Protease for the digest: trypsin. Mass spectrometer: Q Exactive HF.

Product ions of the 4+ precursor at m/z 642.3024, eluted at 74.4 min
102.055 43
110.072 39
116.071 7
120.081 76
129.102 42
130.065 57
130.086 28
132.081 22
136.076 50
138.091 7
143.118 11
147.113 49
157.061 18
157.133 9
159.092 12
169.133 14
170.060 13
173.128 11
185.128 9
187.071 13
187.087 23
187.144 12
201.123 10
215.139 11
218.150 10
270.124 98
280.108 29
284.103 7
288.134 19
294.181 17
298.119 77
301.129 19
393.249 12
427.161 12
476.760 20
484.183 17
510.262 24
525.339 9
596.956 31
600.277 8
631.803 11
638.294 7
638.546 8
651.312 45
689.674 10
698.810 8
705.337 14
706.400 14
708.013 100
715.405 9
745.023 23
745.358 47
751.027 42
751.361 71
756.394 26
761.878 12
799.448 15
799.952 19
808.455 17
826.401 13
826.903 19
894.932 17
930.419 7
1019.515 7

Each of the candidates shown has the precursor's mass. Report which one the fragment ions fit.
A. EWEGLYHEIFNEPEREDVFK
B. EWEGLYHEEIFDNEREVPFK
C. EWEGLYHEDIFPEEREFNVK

The answer is A. b and y ions with a match: 14 for A, 9 for B and 8 for C.

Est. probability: 99%
Peak annotations: 102.055 a1, 110.072 immonium H, 120.081 immonium F, 129.102 y1-H2O, 130.086 y1-NH3, 136.076 immonium Y, 147.113 y1, 159.092 immonium W, 187.071 int. EG, 288.134 a2, 294.181 y2, 298.119 b2-H2O, 301.129 int. YH, 393.249 y3, 427.161 b3-H2O, 484.183 b4-H2O, 510.262 y8^2+, 596.956 y14^3+, 631.803 y10^2+, 651.312 y15^3+, 705.337 y11^2+, 708.013 y17^3+, 751.027 y18^3+, 751.361 y18^3+ M+1, 761.878 y12^2+, 826.401 y13^2+, 826.903 y13^2+ M+1, 894.932 y14^2+, 1019.515 y8